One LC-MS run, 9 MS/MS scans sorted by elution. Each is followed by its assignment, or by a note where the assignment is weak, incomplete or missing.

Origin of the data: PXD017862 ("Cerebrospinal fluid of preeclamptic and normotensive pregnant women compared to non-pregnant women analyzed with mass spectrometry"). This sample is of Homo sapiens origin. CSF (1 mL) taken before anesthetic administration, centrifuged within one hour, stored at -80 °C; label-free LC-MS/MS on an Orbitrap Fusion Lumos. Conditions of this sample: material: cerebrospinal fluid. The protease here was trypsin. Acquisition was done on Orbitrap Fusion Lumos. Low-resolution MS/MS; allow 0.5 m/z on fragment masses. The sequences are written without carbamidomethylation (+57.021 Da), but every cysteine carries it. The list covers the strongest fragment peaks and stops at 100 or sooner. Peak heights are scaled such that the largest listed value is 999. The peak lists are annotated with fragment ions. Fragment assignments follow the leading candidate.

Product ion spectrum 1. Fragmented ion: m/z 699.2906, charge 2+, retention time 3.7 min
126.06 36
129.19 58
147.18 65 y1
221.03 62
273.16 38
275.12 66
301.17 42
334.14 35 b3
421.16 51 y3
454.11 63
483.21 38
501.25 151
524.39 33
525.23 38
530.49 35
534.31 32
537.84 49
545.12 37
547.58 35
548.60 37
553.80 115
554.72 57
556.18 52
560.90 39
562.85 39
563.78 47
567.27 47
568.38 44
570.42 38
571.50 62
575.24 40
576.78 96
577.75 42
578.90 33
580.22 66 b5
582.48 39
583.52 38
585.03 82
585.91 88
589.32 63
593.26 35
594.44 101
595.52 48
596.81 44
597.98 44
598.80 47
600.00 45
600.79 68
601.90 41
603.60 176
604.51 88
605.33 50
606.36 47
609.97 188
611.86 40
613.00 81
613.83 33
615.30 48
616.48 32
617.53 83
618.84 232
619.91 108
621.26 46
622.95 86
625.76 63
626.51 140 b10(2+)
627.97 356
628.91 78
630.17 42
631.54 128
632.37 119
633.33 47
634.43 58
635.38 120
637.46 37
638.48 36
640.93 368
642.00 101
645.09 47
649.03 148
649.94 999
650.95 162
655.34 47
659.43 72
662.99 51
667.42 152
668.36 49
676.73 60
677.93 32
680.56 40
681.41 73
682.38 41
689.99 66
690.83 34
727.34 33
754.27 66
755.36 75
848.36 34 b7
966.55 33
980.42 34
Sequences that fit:
1) SDMVM(+15.99)MHEHHK, probability 80%
2) SDMVMM(+15.99)HEHHK, probability 10%
The fragments leave the site open.
Measured neutral mass: 1396.567 Da

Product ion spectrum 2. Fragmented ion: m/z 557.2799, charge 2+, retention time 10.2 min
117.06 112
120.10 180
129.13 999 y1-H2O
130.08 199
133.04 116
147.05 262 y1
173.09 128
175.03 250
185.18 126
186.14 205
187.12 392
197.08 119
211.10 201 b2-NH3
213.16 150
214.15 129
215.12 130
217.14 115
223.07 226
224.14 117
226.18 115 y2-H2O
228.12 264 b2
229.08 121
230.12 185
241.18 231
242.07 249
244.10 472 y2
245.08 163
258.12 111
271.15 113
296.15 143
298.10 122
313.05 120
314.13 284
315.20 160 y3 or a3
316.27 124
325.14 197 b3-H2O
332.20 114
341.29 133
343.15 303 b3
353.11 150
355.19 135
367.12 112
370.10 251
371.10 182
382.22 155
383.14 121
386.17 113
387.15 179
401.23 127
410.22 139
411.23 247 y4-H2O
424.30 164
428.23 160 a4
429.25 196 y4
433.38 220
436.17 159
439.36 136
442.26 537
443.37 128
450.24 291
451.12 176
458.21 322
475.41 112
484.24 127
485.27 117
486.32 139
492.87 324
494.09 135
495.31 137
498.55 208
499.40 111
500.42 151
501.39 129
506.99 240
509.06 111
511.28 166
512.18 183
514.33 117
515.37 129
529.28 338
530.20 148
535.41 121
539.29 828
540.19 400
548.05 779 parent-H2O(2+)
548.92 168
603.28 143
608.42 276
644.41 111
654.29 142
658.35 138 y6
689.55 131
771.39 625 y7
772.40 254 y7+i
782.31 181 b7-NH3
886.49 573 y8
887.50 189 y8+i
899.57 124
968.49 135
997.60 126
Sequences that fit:
1) VQDINDNAPK, probability 98%
Modified residues: none; Error: -0.9 ppm; Bonds covered: 6 of 9; Measured neutral mass: 1112.545 Da

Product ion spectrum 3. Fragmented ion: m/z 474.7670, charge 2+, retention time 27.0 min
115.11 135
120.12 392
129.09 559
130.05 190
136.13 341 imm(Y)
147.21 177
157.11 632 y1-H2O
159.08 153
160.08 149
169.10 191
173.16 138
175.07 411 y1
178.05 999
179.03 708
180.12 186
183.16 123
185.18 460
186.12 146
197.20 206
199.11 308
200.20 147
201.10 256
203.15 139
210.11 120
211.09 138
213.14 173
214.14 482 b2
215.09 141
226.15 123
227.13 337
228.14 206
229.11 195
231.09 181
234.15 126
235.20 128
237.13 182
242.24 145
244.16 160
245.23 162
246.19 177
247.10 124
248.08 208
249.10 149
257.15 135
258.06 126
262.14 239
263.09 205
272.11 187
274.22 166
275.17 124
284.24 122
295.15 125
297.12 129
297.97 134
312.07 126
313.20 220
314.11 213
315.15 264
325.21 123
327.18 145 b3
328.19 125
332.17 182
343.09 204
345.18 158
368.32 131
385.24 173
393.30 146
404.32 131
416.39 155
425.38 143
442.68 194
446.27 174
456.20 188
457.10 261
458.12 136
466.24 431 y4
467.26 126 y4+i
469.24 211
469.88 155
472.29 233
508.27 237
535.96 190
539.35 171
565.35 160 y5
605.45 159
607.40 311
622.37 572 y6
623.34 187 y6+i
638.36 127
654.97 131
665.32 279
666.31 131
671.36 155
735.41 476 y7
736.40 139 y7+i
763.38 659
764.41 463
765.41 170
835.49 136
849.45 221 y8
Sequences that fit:
1) VNLGVGAYR, probability 85%
2) something unlisted, probability 15%
Modified residues: none; Error: +0.6 ppm; Bonds covered: 6 of 8; Measured neutral mass: 947.519 Da

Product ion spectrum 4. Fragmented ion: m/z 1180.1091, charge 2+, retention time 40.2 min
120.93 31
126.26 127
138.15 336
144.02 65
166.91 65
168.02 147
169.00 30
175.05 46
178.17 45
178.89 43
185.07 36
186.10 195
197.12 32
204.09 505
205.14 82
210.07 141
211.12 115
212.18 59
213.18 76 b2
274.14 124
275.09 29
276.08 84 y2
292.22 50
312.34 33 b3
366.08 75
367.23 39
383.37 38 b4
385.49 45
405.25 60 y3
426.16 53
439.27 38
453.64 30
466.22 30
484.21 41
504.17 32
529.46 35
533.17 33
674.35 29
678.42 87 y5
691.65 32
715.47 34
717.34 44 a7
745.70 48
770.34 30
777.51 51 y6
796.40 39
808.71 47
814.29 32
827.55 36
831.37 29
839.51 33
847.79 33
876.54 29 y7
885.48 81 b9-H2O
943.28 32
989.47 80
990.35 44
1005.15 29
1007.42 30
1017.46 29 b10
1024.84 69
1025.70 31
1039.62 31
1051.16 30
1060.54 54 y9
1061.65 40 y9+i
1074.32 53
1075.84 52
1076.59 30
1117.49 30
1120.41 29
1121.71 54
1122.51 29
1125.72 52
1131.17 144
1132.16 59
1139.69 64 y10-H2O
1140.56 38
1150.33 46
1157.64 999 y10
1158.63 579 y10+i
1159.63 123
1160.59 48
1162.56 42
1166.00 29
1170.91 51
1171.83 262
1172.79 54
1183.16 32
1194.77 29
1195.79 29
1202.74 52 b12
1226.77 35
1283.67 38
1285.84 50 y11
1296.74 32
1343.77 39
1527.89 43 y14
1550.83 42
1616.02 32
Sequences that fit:
1) VLVATCTSANGKPPSVVSWETR, probability 99%
Modified residues: only the fixed ones; Error: +1.5 ppm; Bonds covered: 13 of 21; Measured neutral mass: 2358.204 Da

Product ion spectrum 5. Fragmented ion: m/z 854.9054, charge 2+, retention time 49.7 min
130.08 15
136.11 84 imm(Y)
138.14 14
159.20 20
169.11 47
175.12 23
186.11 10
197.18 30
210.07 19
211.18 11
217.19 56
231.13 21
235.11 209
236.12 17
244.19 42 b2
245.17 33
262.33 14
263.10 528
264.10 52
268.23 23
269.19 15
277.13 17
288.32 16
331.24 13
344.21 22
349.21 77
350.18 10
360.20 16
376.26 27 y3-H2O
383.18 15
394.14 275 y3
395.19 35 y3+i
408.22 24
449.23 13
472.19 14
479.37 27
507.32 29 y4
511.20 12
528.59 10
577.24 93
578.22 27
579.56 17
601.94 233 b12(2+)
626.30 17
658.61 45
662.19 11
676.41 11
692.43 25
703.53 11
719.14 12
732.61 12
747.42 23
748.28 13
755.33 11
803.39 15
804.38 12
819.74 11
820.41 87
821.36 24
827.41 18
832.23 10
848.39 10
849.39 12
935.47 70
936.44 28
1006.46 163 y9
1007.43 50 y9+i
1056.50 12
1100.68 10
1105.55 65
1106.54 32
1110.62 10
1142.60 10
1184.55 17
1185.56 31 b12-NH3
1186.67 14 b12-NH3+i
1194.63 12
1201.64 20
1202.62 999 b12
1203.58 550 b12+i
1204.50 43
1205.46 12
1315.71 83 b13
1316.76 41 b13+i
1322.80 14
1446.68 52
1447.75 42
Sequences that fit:
1) QDGETGDGAKENIVYL, probability 90%
Modified residues: none; Error: +0.6 ppm; Bonds covered: 4 of 15; Measured neutral mass: 1707.796 Da

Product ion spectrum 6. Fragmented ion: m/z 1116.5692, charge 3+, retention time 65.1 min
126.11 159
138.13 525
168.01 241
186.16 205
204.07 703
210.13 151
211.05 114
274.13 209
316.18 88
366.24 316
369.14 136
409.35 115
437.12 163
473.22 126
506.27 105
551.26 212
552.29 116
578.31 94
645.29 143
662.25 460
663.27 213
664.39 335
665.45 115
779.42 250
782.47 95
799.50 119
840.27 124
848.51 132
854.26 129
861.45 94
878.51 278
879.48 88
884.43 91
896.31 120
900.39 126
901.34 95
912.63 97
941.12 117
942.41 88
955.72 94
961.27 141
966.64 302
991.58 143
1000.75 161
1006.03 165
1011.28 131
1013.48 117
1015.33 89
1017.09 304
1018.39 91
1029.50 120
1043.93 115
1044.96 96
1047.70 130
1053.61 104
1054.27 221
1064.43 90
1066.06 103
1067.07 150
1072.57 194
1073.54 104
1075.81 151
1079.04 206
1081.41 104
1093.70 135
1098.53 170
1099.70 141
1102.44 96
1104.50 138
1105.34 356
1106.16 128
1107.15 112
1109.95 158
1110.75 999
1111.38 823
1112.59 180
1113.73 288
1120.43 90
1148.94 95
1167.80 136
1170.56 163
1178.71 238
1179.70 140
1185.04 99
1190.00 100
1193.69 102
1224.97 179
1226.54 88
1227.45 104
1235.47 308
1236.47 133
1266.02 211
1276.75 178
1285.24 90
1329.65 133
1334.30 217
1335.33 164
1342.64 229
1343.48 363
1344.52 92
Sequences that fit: unidentified
Measured neutral mass: 3346.686 Da

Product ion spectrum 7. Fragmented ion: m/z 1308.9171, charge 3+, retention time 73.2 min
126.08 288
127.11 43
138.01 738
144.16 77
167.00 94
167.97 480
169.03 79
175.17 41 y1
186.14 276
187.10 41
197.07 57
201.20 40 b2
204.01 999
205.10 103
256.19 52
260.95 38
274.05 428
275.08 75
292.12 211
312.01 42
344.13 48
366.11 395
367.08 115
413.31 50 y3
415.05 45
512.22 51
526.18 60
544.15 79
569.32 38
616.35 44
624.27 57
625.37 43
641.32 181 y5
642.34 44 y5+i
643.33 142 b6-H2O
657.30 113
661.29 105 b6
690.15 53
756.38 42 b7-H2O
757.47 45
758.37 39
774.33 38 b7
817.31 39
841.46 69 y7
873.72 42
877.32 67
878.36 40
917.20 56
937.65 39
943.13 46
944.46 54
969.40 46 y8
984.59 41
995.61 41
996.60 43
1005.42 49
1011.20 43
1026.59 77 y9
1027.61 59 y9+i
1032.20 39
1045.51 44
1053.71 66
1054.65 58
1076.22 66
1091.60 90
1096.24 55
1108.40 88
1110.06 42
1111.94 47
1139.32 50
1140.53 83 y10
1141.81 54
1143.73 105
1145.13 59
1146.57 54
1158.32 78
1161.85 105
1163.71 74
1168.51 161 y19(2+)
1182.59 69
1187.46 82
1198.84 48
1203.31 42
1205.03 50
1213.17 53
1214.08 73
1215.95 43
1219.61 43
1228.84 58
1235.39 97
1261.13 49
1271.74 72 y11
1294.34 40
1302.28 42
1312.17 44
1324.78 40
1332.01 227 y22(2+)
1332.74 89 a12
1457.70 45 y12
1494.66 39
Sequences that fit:
1) EAMETVILTCDPETPDTSYQWWMNGQSLPMTHR, probability 90%
Modified residues: only the fixed ones; Error: +0.8 ppm; Bonds covered: 14 of 32; Measured neutral mass: 3923.729 Da

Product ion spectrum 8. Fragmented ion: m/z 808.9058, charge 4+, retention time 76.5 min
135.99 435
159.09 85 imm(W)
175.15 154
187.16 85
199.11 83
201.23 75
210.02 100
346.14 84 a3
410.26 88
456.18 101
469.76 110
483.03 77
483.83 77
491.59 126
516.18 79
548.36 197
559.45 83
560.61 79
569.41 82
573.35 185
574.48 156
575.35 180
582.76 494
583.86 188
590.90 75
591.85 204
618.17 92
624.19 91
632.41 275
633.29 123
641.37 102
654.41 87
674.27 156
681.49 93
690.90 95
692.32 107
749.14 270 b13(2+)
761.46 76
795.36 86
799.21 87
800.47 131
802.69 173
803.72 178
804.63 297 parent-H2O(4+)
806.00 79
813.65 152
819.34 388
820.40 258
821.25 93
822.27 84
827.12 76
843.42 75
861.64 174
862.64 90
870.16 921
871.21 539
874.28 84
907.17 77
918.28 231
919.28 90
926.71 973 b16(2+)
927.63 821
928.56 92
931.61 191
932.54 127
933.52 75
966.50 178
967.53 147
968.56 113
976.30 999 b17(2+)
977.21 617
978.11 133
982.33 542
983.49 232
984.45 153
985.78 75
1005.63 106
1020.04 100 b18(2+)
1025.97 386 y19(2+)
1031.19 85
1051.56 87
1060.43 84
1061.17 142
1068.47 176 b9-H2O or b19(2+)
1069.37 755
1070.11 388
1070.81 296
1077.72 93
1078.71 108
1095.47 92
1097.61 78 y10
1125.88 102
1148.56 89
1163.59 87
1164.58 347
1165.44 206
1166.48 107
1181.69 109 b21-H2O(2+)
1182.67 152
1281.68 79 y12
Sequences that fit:
1) VHHGEELHM(+15.99)PITVIWGVSPEDNGNPLNPK, probability 60%
2) something unlisted, probability 40%
Measured neutral mass: 3231.594 Da

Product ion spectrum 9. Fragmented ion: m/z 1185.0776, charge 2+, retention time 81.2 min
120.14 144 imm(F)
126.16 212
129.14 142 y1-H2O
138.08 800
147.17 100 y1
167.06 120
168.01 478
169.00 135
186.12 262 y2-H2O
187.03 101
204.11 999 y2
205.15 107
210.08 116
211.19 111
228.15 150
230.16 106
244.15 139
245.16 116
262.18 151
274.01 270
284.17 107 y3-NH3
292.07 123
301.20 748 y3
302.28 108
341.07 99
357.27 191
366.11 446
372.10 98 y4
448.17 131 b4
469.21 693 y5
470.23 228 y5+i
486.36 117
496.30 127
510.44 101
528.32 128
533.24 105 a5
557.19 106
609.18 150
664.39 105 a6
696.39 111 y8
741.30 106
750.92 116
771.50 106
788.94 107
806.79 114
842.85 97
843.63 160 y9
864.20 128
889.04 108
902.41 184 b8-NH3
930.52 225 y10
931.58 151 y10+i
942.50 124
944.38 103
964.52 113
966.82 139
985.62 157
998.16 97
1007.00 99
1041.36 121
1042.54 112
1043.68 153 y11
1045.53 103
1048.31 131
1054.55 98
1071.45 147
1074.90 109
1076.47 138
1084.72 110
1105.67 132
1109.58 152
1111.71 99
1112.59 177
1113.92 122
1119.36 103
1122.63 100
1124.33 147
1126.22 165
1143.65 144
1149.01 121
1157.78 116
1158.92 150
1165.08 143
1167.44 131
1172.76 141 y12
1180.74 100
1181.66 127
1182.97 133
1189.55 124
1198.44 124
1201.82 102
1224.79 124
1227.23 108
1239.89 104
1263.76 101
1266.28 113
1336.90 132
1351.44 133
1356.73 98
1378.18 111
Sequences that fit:
1) GEFNLMNLDYEISFGGIPAPGK, probability 99%
Modified residues: none; Error: -0.1 ppm; Bonds covered: 11 of 21; Measured neutral mass: 2368.141 Da